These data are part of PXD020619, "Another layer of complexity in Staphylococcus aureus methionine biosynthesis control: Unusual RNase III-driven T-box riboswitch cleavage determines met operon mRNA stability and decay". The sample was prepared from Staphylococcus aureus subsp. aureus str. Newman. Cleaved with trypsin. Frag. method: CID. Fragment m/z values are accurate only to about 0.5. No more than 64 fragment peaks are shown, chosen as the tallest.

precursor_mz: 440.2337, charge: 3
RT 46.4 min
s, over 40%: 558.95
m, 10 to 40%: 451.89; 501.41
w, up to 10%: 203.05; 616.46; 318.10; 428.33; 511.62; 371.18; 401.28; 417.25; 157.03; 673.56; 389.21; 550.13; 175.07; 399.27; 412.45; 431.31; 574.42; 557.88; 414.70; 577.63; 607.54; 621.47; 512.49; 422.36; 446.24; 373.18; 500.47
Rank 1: SDDVTKVQEAVK, probability 0.99
Mods: none; Calculated monoisotopic mass: 1317.6776 Da; Share of listed intensity explained: 85%; Backbone bonds with an ion: 6 of 11; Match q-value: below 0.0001; From protein: Phosphate acetyltransferase (pta, P65862); Residues: 211-222; Taxon: Staphylococcus aureus; Precursor neutral mass: 1317.679 Da; Residues whose order the peaks leave open: V7-K12
Ions assigned: 175.07 a_2, 203.05 b_2, 318.10 b_3, 389.21 a_4, 399.27 b_4-H2O, 401.28 y_7^2, 417.25 b_4, 451.89 y_8^2, 501.41 y_9^2, 558.95 y_10^2, 616.46 y_11^2, 673.56 y_6